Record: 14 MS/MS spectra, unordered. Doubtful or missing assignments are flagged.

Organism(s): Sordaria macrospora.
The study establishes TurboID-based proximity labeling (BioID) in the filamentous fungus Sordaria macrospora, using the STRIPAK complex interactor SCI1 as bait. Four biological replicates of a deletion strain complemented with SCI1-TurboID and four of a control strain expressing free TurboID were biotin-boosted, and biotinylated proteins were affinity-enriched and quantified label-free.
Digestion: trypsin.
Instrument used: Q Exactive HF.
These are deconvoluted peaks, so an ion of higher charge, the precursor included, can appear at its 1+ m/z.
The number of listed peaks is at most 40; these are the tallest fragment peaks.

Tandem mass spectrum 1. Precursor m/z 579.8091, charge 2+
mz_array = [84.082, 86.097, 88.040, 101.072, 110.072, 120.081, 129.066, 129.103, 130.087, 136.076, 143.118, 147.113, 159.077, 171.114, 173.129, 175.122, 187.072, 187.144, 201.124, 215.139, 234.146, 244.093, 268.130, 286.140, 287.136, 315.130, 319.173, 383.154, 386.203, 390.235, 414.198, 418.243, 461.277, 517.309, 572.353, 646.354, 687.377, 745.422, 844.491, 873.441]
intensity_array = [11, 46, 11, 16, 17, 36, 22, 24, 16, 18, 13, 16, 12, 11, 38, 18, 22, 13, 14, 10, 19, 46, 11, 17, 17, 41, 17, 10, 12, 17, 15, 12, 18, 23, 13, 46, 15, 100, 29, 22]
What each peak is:
- y1, 175.122
- y3, 319.173
- y4, 418.243
- y5, 517.309
- y6, 646.354
- y7, 745.422
- y8, 844.491
- b2, 129.066
- b3, 244.093
- b4, 315.130
- b5, 414.198
- a2, 101.072
- a4, 287.136
- a5, 386.203
- AV-CO internal, 143.118
- AD-CO internal, 159.077
- AV internal, 171.114
- AD internal, 187.072
- DAV internal, 286.140
- imm D, 88.040
Potential peptides: {"GADAVVEVVGSR": "confident"}
Source protein: S-(Hydroxymethyl)glutathione dehydrogenase (SMACR_00118, A0A8S8ZQR7) | Location: 264-275 | Order not fixed by the main ion series: G1-A2, G10-S11

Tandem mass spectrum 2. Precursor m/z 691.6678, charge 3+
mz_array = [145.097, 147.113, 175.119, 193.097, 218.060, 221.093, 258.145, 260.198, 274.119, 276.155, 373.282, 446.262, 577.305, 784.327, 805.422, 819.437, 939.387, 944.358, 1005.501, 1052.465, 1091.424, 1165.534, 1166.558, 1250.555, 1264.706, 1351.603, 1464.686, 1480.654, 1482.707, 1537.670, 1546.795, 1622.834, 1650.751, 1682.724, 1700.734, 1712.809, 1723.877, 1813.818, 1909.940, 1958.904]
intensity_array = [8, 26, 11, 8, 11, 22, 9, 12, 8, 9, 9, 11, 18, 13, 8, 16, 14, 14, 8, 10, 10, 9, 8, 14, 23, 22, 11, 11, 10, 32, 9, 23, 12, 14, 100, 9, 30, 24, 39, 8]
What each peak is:
- y1, 147.113
- y2, 276.155
- y4, 446.262
- y5, 577.305
- y7, 819.437
- y9, 1005.501
- y18, 1958.904
- y2-H2O, 258.145
Potential peptides: {"LGPFQHANSDGEEIMAVEK with an M+1 precursor": "fairly confident"}
Order not fixed by the main ion series: G2-D10, G11-E12, E13-I14, A16-V17

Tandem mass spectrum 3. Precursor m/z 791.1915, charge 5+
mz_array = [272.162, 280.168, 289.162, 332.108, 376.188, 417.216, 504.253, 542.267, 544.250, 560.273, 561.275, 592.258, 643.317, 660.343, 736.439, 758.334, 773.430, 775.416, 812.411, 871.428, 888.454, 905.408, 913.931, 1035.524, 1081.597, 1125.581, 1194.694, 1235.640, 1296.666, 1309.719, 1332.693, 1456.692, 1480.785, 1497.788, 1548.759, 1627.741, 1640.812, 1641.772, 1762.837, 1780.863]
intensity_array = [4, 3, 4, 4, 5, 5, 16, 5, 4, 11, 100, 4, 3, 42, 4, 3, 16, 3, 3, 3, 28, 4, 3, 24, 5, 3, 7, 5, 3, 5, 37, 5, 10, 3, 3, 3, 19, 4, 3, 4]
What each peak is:
- y2, 289.162
- y3, 417.216
- y4, 504.253
- y5, 561.275
- y6, 660.343
- y7, 773.430
- y8, 888.454
- y9, 1035.524
- y11, 1235.640
- y12, 1332.693
- y14, 1548.759
- b3, 272.162
- b7, 736.439
- b10, 1081.597
- b11, 1194.694
- b12, 1309.719
- b14, 1480.785
- b15, 1640.812
- y5-NH3, 544.250
- y6-NH3, 643.317
- y8-NH3, 871.428
- DDT internal, 332.108
- FID internal, 376.188
- PSLFD internal, 560.273
Potential peptides: {"LASLLTHPTFIDGNC[Carbamidomethyl]WTTFIDDTPSLFDLVGSQNR": "confident"}
Source protein: Pyruvate carboxylase (SMACR_05967, A0A8S8ZUM7) | Location: 426-460 | Peptide ends: one end was not made by the enzyme | Order not fixed by the main ion series: L1-S3, L4-H7, P8-F10, G13-N14, W16-D21, D22-T23, S25-L26, N34-R35

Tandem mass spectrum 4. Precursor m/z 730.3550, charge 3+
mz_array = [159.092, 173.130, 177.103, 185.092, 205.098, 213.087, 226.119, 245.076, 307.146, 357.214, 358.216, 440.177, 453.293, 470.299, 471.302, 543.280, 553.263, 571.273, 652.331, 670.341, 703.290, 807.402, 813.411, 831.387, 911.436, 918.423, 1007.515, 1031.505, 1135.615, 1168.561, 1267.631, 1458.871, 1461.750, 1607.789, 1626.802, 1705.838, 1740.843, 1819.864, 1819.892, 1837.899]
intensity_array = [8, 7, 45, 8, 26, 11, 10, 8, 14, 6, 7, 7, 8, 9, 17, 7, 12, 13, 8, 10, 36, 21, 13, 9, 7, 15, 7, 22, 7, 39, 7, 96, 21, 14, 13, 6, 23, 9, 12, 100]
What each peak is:
- y6, 703.290
- y7, 831.387
- y8, 918.423
- y9, 1031.505
- y10, 1168.561
- y11, 1267.631
- y15²⁺, 813.411
- y16, 1740.843
- y17, 1837.899
- b2, 205.098
- y2-H2O, 245.076
- y17-H2O, 1819.892
- a2, 177.103
- PD-CO internal, 185.092
- PD internal, 213.087
- PQ internal, 226.119
- PDSGTL internal, 571.273
Potential peptides: {"GFFPDSGTLVHLSKPQTNED": "confident"}
Source protein: Uncharacterized protein (SMACR_01282, A0A8S8ZXI4) | Location: 402-421 | Peptide ends: one end was not made by the enzyme | Order not fixed by the main ion series: G1-F2, S6-L9, P15-D20

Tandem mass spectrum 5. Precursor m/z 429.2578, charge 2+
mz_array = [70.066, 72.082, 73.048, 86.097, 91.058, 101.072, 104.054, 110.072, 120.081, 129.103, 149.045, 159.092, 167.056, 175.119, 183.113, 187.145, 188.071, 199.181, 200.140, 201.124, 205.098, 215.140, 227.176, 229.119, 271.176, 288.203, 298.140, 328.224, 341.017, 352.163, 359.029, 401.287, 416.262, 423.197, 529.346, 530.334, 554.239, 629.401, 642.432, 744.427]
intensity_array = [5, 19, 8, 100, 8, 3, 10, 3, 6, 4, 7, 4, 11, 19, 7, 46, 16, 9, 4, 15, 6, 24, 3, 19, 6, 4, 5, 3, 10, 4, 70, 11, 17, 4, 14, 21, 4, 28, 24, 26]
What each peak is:
- y1, 175.119
- y2, 288.203
- y3, 401.287
- y5, 629.401
- b2, 229.119
- y2-NH3, 271.176
- a2, 201.124
- imm V, 72.082
- imm L/I, 86.097
Potential peptides: {"[Formyl]-TVLDILR": "leaning", "T[Formyl]VLDILR": "doubtful"}
Same sequence; the site is what is uncertain.
Source protein: Eukaryotic translation initiation factor 3 subunit A (TIF32, A0A8S8ZVP5) | Location: 186-192

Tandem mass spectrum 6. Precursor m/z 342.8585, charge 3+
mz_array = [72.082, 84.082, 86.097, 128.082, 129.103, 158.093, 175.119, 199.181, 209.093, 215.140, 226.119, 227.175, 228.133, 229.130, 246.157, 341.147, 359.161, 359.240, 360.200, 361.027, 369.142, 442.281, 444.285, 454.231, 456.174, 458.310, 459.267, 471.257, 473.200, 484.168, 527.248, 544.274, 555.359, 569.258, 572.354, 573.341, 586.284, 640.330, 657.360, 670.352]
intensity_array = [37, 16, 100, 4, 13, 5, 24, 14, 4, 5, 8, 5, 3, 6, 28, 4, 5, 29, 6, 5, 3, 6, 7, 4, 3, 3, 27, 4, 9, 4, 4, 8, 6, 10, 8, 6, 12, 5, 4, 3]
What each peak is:
- y1, 175.119
- y2, 246.157
- y3, 359.240
- y4, 458.310
- y5, 573.341
- b4, 454.231
- b5, 569.258
- y1-NH3, 158.093
- y2-NH3, 229.130
- y6-H2O, 670.352
- N[Ammonia-loss]K internal, 226.119
- N[Ammonia-loss]KD internal, 341.147
- N[Ammonia-loss]KDD internal, 456.174
- imm V, 72.082
- imm K-NH3, 84.082
- imm L/I, 86.097
Potential peptides: {"LN[Ammonia-loss]KDDVLAR": "leaning"}

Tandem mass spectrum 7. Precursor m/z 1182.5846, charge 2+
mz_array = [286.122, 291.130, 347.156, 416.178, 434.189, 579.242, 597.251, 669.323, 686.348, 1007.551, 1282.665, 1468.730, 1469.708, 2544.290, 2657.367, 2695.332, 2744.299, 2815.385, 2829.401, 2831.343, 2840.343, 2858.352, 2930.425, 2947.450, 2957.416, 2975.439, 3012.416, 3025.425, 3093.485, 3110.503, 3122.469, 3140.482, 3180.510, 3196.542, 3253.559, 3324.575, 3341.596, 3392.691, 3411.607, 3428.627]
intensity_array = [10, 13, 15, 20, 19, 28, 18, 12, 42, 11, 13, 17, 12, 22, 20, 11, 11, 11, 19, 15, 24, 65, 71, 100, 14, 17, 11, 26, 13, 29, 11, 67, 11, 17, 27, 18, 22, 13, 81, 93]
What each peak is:
- y9, 1007.551
- y12, 1282.665
- y14, 1468.730
- b3-H2O, 286.122
Potential peptides: {"MTALSYDIDATSSGTLQNSLFK with an M+1 precursor": "tentative"}

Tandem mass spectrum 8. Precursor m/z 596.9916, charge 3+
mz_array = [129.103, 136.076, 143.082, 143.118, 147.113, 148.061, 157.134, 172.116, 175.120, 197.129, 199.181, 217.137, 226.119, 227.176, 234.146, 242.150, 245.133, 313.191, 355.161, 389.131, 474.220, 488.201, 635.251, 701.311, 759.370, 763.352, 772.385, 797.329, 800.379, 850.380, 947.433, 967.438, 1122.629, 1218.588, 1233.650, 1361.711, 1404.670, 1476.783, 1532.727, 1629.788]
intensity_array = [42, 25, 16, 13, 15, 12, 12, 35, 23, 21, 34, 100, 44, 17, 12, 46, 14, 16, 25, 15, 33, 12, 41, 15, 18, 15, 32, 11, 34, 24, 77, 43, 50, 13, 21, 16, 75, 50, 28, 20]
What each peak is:
- y1, 147.113
- y2, 234.146
- y10, 1122.629
- y13, 1476.783
- b2, 143.082
- b3, 242.150
- b4, 313.191
- y1-H2O, 129.103
- y11-H2O, 1233.650
- y12-H2O, 1361.711
- PQE internal, 355.161
Potential peptides: {"AAVAPQEPSQHLLNVSK": "fairly confident"}
Source protein: Cysteine synthase 1 (SMACR_02214, A0A8S8ZU07) | Location: 80-96 | Peptide ends: one end was not made by the enzyme | Order not fixed by the main ion series: P5-E7, P8-V15

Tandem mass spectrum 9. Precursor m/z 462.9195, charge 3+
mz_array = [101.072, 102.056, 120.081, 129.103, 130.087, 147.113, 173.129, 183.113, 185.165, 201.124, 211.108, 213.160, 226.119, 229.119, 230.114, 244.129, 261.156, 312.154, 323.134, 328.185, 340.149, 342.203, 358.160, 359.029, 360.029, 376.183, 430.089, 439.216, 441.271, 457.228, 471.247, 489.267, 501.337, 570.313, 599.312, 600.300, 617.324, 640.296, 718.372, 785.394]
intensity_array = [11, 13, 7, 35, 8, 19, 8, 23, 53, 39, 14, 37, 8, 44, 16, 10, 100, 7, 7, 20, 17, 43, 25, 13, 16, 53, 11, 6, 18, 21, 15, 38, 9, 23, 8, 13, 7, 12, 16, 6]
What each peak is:
- y1, 147.113
- y2, 261.156
- y3, 376.183
- y4, 489.267
- y5, 617.324
- y6, 718.372
- b2, 213.160
- b3, 342.203
- b4, 441.271
- b5, 570.313
- y1-H2O, 129.103
- y1-NH3, 130.087
- y2-NH3, 244.129
- y5-NH3, 600.300
- a2, 185.165
- VT-CO internal, 173.129
- VT-H2O internal, 183.113
- VT internal, 201.124
- VE-H2O internal, 211.108
- VE internal, 229.119
- TQ internal, 230.114
- VEV internal, 328.185
- EVE-H2O internal, 340.149
- EVE internal, 358.160
- VEVE internal, 457.228
- imm Q, 101.072
- imm E, 102.056
Potential peptides: {"IVEVEVTQLN[Deamidated]NK": "confident"}
Source protein: Uncharacterized protein (SMACR_01282, A0A8S8ZXI4) | Location: 566-577 | Order not fixed by the main ion series: I1-V2

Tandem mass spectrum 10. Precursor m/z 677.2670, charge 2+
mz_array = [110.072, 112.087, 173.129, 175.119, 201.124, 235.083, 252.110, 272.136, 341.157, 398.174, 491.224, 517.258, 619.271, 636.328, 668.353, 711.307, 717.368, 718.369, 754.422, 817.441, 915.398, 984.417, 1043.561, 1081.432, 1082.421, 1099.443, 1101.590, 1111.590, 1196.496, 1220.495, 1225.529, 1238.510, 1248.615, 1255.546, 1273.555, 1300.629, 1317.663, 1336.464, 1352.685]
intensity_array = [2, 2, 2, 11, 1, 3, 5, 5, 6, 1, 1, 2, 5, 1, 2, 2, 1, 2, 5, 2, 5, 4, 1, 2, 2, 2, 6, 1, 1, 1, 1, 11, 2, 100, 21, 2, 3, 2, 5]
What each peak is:
- y1, 175.119
- y5, 491.224
- y7, 711.307
- y9, 915.398
- b2, 272.136
- y10-H3PO4, 984.417
- y11-H3PO4, 1099.443
- b3-H3PO4, 341.157
- b4-H3PO4, 398.174
- b11-H3PO4, 1081.432
- imm R-NH3, 112.087
Potential peptides: {"RDS[Phospho]GFGYGGSDR": "confident"}
Source protein: Uncharacterized protein (SMACR_08935, A0A8S8ZPW9) | Location: 253-264 | Order not fixed by the main ion series: R1-D2, G4-F5, G6-Y7, G8-D11

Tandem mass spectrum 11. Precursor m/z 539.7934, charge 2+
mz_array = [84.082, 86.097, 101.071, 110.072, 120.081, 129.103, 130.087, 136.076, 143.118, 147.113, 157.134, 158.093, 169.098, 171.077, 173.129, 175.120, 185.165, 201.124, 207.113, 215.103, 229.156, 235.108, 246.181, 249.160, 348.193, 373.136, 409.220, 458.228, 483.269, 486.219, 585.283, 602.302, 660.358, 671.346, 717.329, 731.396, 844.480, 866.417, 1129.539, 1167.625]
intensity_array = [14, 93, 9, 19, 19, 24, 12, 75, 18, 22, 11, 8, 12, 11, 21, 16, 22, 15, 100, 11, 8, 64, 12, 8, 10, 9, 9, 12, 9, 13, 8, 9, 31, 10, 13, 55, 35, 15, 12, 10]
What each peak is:
- y1, 147.113
- y2, 246.181
- y6, 660.358
- y7, 731.396
- y8, 844.480
- b2, 235.108
- b3, 348.193
- y1-H2O, 129.103
- y1-NH3, 130.087
- y2-NH3, 229.156
- a2, 207.113
- AGDE internal, 373.136
- imm K-NH3, 84.082
- imm L/I, 86.097
- imm Y, 136.076
Potential peptides: {"AYLAGDEIVK": "confident"}
Source protein: Pyruvate carboxylase (SMACR_05967, A0A8S8ZUM7) | Location: 82-91 | Peptide ends: one end was not made by the enzyme | Order not fixed by the main ion series: A1-Y2, G5-I8

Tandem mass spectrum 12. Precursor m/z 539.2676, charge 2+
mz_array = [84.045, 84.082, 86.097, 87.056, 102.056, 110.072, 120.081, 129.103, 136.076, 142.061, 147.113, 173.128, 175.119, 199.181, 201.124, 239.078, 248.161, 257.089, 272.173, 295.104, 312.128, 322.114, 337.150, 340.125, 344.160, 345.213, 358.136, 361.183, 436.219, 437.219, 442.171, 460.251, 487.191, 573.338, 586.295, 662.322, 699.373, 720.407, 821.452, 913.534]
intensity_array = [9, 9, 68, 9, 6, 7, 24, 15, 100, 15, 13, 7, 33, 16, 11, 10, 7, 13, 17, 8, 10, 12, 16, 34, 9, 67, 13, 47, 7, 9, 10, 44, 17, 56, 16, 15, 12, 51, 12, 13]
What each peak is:
- y1, 175.119
- y3, 361.183
- y4, 460.251
- y5, 573.338
- y6, 720.407
- y7, 821.452
- b2, 257.089
- b3, 358.136
- y3-NH3, 344.160
- b2-H2O, 239.078
- b3-H2O, 340.125
- b4-H2O, 487.191
- imm E-H2O, 84.045
- imm L/I, 86.097
- imm N, 87.056
- imm E, 102.056
- imm F, 120.081
Potential peptides: {"[Formyl]-NNTFLVGER": "fairly confident"}
Source protein: Uncharacterized protein (SMACR_02671, A0A8S9A356) | Location: 146-154 | Order not fixed by the main ion series: N1-N2, G7-E8

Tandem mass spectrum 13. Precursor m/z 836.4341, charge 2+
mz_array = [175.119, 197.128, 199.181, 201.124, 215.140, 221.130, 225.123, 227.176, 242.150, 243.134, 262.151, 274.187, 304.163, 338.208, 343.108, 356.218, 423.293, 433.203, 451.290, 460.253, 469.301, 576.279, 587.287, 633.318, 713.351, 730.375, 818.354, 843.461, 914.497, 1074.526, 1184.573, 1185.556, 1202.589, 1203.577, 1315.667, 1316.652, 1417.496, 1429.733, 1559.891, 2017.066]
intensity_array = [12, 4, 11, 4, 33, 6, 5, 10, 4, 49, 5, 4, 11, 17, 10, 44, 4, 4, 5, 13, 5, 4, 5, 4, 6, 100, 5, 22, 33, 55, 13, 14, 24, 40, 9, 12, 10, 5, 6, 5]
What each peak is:
- y1, 175.119
- y2, 304.163
- y3, 433.203
- y5, 633.318
- y6, 730.375
- y7, 843.461
- y8, 914.497
- y9, 1074.526
- y10, 1203.577
- y11, 1316.652
- y12, 1429.733
- b2, 243.134
- b3, 356.218
- b4, 469.301
- y6-NH3, 713.351
- y10-H2O, 1185.556
- b2-H2O, 225.123
- b3-H2O, 338.208
- b4-H2O, 451.290
- a2, 215.140
- IL-CO internal, 199.181
- SL internal, 201.124
- IL internal, 227.176
Potential peptides: {"EILIQ[Deamidated]C[Carbamidomethyl]ALPSLEER": "leaning", "EILIQC[Carbamidomethyl]ALPSLEER with an M+1 precursor": "doubtful"}
Deamidation and a 13C precursor both add about 1 Da.
Source protein: Biotin carboxylase (SMACR_09567, A0A8S8ZG96) | Location: 1021-1034

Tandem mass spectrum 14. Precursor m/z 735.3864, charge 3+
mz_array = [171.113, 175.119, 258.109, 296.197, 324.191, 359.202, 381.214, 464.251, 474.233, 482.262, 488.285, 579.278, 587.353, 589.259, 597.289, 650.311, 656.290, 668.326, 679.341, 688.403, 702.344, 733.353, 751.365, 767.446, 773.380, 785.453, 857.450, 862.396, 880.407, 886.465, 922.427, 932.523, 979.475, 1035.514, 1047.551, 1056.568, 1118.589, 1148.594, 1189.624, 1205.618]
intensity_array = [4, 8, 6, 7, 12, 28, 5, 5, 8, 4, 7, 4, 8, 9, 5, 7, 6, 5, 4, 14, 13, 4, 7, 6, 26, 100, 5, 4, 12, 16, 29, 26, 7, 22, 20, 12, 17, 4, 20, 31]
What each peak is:
- y1, 175.119
- y3, 359.202
- y4, 474.233
- y5, 589.259
- y6, 702.344
- y7, 773.380
- y8, 886.465
- y10, 1056.568
- b10, 922.427
- b11, 1035.514
- b12, 1148.594
- b13, 1205.618
- b7-H2O, 679.341
- b8-NH3, 751.365
- LG internal, 171.113
- EAG internal, 258.109
- D[Dehydrated]IL internal, 324.191
- GD[Dehydrated]IL internal, 381.214
Potential peptides: {"QPGATLEAGD[Dehydrated]ILGILALDDPSR": "tentative", "QPGAT[Dehydrated]LEAGDILGILALDDPSR": "doubtful", "QPGATLE[Dehydrated]AGDILGILALDDPSR": "doubtful"}
Same sequence; the site is what is uncertain.
Source protein: Biotin carboxylase (SMACR_09567, A0A8S8ZG96) | Location: 745-766